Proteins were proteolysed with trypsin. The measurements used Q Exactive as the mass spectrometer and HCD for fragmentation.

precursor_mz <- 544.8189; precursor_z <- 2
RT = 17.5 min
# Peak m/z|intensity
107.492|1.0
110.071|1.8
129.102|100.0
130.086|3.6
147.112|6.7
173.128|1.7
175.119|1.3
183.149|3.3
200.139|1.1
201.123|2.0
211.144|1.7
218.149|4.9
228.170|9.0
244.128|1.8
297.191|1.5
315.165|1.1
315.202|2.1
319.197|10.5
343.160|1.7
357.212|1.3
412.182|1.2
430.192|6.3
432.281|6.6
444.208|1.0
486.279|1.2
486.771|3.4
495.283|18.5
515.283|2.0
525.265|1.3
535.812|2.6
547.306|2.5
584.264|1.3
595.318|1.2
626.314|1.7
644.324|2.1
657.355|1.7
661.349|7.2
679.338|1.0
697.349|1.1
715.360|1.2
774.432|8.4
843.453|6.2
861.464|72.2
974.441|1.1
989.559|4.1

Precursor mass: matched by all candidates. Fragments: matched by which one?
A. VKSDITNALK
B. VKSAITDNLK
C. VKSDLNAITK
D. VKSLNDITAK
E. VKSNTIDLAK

Answer: D

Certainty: confident
Peak annotations:
  129.102 y1-H2O
  861.464 y8
  495.283 y9++
  319.197 y3
  228.170 b2
  774.432 y7
  661.349 y6
  147.112 y1
  432.281 y4
  430.192 internal SLND
  843.453 y8-H2O
  218.149 y2
  989.559 y9
  130.086 y1-NH3
  486.771 y9-NH3++
  535.812 precursor-H2O++
  547.306 y5
  315.202 b3
  644.324 y6-NH3
  201.123 y2-NH3
  343.160 internal LND
  211.144 b2-NH3
  657.355 b6
  297.191 b3-H2O
  486.279 y9-H2O++
  200.139 y2-H2O
  315.165 internal SLN
  444.208 internal NDIT